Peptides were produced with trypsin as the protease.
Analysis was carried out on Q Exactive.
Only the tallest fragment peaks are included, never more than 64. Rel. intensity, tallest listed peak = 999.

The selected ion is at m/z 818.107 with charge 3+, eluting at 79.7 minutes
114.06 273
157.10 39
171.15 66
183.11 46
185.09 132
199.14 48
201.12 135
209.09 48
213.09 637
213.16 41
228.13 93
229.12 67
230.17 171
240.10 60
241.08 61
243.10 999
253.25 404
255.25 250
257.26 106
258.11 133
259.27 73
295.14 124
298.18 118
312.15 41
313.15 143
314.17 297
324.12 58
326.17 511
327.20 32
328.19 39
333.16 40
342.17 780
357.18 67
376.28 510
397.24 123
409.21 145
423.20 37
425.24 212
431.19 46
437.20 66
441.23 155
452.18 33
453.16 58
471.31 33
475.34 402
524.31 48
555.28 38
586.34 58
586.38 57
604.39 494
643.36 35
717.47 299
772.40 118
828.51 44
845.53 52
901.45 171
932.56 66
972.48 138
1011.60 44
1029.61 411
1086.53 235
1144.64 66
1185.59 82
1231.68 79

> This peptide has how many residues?
20 amino acid residues.

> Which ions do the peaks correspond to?
| m/z | ion |
|---|---|
| 376.28 | y1 +K[+229.1629] |
| 475.34 | y2 +V |
| 604.39 | y3 +E |
| 717.47 | y4 +I |
| 845.53 | y5 +Q |
| 932.56 | y6 +S |
| 1029.61 | y7 +P |
| 1144.64 | y8 +D |
| 1231.68 | y9 +S |
| 114.06 | b1 +[+42.0106]-A |
| 243.10 | b2 +E |
| 342.17 | b3 +V |
| 441.23 | b4 +V |
| 586.38 | y3-H2O |
| 828.51 | y5-NH3 |
| 1011.60 | y7-H2O |
| 314.17 | a3 |
| 157.10 | internal PS-CO |
| 171.15 | internal VV-CO |
| 185.09 | internal PS |
| 199.14 | internal VV |
| 201.12 | internal EV-CO |
| 213.09 | internal PD |
| 213.16 | internal IV |
| 228.13 | internal VQ |
| 229.12 | internal EV |
| 240.10 | internal QE-H2O |
| 258.11 | internal QE |
| 295.14 | internal PSQ-H2O |
| 313.15 | internal PSQ |
| 326.17 | internal PDI |
| 327.20 | internal VVQ |
| 328.19 | internal EVV |
| 357.18 | internal VQE |
| 425.24 | internal PDIV |
| 524.31 | internal PDIVV |
| 555.28 | internal PSQIE |
| 230.17 | tag ion |

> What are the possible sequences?
- [+42.0106]-AEVVQEPDIVVSDPSQIEVK[+229.1629] (99%)

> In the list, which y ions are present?
y1, y2, y3, y4, y5, y6, y7, y8 and y9.

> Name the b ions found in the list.
b1, b2, b3 and b4.

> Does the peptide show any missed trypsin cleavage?
No site was missed.